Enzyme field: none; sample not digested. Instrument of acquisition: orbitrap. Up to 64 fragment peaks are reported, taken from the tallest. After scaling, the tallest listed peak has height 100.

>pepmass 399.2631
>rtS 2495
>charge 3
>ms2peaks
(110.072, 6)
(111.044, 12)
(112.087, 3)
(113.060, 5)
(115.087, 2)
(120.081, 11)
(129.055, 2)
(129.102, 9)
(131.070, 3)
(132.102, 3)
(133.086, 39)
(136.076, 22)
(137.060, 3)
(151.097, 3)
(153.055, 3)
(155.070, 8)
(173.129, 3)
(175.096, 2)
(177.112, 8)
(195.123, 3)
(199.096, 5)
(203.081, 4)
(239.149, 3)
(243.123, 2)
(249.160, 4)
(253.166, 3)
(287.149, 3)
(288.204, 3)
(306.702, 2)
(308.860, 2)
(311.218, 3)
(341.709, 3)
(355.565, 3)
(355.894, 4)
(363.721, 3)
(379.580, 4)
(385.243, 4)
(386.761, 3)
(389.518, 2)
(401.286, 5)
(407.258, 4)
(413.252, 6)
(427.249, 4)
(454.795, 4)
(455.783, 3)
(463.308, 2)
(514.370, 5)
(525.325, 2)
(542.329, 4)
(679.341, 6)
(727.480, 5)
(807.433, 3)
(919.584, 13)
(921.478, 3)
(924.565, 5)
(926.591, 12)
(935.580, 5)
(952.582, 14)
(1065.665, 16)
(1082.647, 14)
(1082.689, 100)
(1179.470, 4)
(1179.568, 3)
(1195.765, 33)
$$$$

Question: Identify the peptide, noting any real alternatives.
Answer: IRQQRLLRL
Chance of being right: 99%

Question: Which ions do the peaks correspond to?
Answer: y1 = 132.102 | y2 = 288.204 | y3 = 401.286 | y4 = 514.370 | y7 = 926.591 | y8 = 1082.689 | b5^2 = 341.709 | b7^2 = 454.795 | y8-NH3 = 1065.665 | b2-NH3 = 253.166 | imm. R-NH3 = 112.087